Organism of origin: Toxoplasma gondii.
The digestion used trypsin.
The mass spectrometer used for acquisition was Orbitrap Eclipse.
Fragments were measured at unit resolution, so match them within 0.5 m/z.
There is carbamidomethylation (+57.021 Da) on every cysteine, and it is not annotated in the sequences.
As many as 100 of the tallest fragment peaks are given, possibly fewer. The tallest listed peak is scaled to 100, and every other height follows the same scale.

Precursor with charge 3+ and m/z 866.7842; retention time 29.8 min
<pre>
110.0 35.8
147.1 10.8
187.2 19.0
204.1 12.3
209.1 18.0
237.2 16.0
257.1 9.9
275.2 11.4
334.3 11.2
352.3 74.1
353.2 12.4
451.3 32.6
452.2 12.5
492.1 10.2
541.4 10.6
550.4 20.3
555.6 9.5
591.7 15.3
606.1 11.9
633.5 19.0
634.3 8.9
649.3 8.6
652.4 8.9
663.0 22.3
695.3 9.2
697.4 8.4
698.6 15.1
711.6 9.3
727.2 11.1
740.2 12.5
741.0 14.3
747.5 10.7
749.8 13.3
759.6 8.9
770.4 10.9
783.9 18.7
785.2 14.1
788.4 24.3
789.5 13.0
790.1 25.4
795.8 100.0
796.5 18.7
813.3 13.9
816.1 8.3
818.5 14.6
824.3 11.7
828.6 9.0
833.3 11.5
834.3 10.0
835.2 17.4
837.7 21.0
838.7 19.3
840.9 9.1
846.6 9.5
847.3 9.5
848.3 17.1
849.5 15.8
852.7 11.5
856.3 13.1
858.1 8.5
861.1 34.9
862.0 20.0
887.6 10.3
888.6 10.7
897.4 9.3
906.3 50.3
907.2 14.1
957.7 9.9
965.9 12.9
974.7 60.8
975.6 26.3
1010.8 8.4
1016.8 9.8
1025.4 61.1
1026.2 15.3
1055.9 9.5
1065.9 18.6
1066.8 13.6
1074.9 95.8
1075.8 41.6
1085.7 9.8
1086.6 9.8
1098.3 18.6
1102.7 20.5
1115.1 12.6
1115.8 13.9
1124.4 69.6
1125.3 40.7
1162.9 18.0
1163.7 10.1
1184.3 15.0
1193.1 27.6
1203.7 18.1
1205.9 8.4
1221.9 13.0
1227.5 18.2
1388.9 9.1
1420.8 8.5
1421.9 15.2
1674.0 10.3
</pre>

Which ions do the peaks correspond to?
110.0 immonium H; 147.1 y1; 187.2 a2; 275.2 y2; 334.3 b3-H2O; 352.3 b3; 353.2 b3 M+1; 451.3 b4; 452.2 b4 M+1; 492.1 b9²⁺; 541.4 b10²⁺; 550.4 b5; 606.1 b11²⁺; 633.5 b6-H2O; 634.3 b6-H2O M+1; 663.0 b12²⁺; 698.6 b13²⁺; 759.6 y13²⁺; 770.4 b7-H2O or y6-H2O; 788.4 y6; 789.5 y6 M+1; 795.8 y21³⁺; 813.3 b15²⁺; 837.7 y15²⁺; 861.1 p-H2O³⁺; 887.6 y7; 906.3 y16²⁺ or b17²⁺; 974.7 y17²⁺ or y8; 1025.4 y18²⁺; 1074.9 y19²⁺; 1098.3 b20²⁺; 1102.7 y9; 1124.4 y20²⁺; 1162.9 b21²⁺; 1203.7 y10; 1388.9 y12; 1674.0 y15

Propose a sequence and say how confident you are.
1. TLHVVTHHGVENATQSVLRDEQK	0.99